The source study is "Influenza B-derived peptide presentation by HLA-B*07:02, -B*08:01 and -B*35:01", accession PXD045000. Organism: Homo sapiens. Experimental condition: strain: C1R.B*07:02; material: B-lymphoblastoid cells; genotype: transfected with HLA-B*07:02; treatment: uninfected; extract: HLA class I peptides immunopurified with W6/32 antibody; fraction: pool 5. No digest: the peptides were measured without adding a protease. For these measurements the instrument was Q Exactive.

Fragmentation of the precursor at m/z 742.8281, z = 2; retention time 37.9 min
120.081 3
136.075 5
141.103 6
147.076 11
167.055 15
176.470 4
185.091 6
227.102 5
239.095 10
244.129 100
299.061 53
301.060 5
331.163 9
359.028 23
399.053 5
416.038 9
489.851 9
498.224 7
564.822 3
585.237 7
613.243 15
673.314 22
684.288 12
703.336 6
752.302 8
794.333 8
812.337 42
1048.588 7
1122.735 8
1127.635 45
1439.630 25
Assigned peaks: y(2)+ at 244.13 | b(9)+ at 812.34 | y(7)+ at 673.31 | b(6)+ at 613.24 | b(7)+ at 684.29 | y(1)+ at 147.08 | y(3)+ at 331.16 | b(9)-H2O+ at 794.33 | a(2)+ at 185.09 | y(2)-NH3+ at 227.10
Putative peptide: DPDEGVAGAPTGSSPQ [90%]
Mods: none; Molecular formula: C60H93N17O27; Theoretical neutral mass: 1483.6427 Da; Precursor mass error: -0.7 ppm; Matched intensity: 47%